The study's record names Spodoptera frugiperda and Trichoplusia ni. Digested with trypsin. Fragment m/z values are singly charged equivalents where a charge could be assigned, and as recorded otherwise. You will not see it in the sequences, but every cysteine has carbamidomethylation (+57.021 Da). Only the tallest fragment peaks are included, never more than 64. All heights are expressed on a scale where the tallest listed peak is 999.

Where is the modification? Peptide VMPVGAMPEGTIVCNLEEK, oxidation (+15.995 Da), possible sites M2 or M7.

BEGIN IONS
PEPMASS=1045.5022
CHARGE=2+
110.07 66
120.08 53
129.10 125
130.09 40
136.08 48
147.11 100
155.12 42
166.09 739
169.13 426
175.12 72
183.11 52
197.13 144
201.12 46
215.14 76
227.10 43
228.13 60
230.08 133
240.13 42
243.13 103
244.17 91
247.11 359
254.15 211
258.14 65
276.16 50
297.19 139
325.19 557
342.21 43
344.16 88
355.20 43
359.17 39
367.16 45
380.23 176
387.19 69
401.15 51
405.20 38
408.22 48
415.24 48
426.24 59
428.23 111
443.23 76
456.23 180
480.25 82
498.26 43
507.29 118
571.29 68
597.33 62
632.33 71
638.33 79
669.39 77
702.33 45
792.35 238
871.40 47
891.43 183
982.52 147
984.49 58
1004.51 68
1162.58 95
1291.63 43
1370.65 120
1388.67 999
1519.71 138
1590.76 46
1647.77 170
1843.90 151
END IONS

What is seen for b2 at 247.11, y15 at 1647.77 and y17 at 1843.90 fits M2 and does not fit M7. The modification is located at M2, i.e. VM(+15.99)PVGAMPEGTIVCNLEEK.

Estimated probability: 0.99
Ions assigned: y12 = 1388.67, internal PVGA = 325.19, internal PV-CO = 169.13, b2 = 247.11, y6 = 792.35, internal PVG = 254.15, y7 = 891.43, internal PVGAM = 456.23, y15 = 1647.77, y17 = 1843.90, internal PV = 197.13, y13 = 1519.71, y1-H2O = 129.10, y12-H2O = 1370.65, b6-CH4SO = 507.29, internal LE = 243.13, y1 = 147.11, y10 = 1162.58, b3 = 344.16, b7-CH4SO = 638.33, b4 = 443.23, internal TI = 215.14, y5 = 632.33, y3-H2O = 387.19, b6 = 571.29, y8 = 1004.51, y2-H2O = 258.14, internal PEGTIV = 597.33, internal NL = 228.13, b2-CH4SO = 183.11, y2 = 276.16, a4 = 415.24, y14 = 1590.76, b7 = 702.33, internal PEGTI = 498.26, y11 = 1291.63, internal PE = 227.10, y1-NH3 = 130.09, internal VGAM = 359.17, y3 = 405.20